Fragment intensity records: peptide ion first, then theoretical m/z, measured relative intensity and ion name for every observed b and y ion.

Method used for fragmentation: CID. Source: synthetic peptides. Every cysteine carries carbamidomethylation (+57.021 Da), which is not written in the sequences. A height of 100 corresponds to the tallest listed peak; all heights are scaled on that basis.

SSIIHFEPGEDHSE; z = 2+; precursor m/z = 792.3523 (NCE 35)
<peaks>
235.092 Th, 1 <y(2)>
288.155 Th, 6 <b(3)>
372.151 Th, 9 <y(3)>
401.239 Th, 3 <b(4)>
456.235 Th, 1 <b(8)(2+)>
487.178 Th, 7 <y(4)>
538.298 Th, 23 <b(5)>
549.267 Th, 1 <b(10)(2+)>
592.236 Th, 40 <y(10)(2+)>
616.221 Th, 1 <y(5)>
648.778 Th, 17 <y(11)(2+)>
673.242 Th, 5 <y(6)>
675.310 Th, 11 <b(12)(2+)>
685.367 Th, 33 <b(6)>
705.320 Th, 7 <y(12)(2+)>
718.826 Th, 29 <b(13)(2+)>
748.836 Th, 2 <y(13)(2+)>
770.295 Th, 100 <y(7)>
814.409 Th, 60 <b(7)>
899.338 Th, 22 <y(8)>
911.462 Th, 1 <b(8)>
968.484 Th, 2 <b(9)>
1046.406 Th, 53 <y(9)>
1097.526 Th, 12 <b(10)>
1183.465 Th, 35 <y(10)>
1212.553 Th, 16 <b(11)>
1296.549 Th, 3 <y(11)>
1349.612 Th, 2 <b(12)>
1436.644 Th, 1 <b(13)>
</peaks>

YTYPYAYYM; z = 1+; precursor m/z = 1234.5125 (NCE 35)
<peaks>
428.182 Th, 1 <b(3)>
476.185 Th, 1 <y(3)>
525.234 Th, 2 <b(4)>
547.222 Th, 1 <y(4)>
688.298 Th, 4 <b(5)>
710.285 Th, 1 <y(5)>
759.335 Th, 26 <b(6)>
807.338 Th, 100 <y(6)>
922.398 Th, 48 <b(7)>
970.401 Th, 47 <y(7)>
1071.449 Th, 1 <y(8)>
1085.461 Th, 35 <b(8)>
</peaks>

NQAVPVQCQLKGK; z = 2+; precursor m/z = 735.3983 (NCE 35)
<peaks>
243.109 Th, 11 <b(2)>
314.146 Th, 30 <b(3)>
332.229 Th, 1 <y(3)>
367.205 Th, 1 <y(6)(2+)>
413.214 Th, 16 <b(4)>
431.234 Th, 1 <y(7)(2+)>
445.313 Th, 1 <y(4)>
510.267 Th, 1 <b(5)>
529.295 Th, 2 <y(9)(2+)>
573.372 Th, 1 <y(5)>
578.829 Th, 1 <y(10)(2+)>
609.336 Th, 1 <b(6)>
614.348 Th, 2 <y(11)(2+)>
662.346 Th, 1 <b(12)(2+)>
678.377 Th, 1 <y(12)(2+)>
861.461 Th, 3 <y(7)>
897.425 Th, 1 <b(8)>
960.530 Th, 1 <y(8)>
1025.483 Th, 1 <b(9)>
1057.582 Th, 100 <y(9)>
1138.567 Th, 2 <b(10)>
1156.651 Th, 10 <y(10)>
1227.688 Th, 4 <y(11)>
1266.662 Th, 2 <b(11)>
1323.684 Th, 1 <b(12)>
1355.746 Th, 1 <y(12)>
</peaks>